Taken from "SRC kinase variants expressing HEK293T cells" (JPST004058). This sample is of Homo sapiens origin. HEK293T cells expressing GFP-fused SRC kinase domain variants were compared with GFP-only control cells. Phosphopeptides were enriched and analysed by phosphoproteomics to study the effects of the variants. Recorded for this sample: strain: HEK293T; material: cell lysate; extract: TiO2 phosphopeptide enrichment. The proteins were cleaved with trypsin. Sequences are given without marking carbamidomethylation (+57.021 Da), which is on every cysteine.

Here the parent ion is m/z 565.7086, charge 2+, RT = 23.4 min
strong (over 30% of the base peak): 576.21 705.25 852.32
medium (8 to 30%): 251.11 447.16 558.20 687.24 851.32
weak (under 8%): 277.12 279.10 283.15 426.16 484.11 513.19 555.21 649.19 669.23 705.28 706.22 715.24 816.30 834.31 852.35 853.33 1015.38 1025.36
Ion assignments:
a2	251.11
int FE	277.12
b2	279.10
b3	426.16
y3	447.16
b4	555.21
y4-18	558.20
y4	576.21
int FEEY[+79.9663]	649.19
y5-18	687.24
y5	705.25
y6-18	834.31
y6	852.32
y7	1015.38
Candidate peptides:
* DYFEEY[+79.9663]GK (0.99)
Calculated mass: 1129.4005 Da
Mass error: +1.9 ppm
Intensity explained: 89%
Cleavages seen: 5 of 7
Protein: Heterogeneous nuclear ribonucleoproteins A2/B1 (HNRNPA2B1, P22626)
Observed mass: 1129.403 Da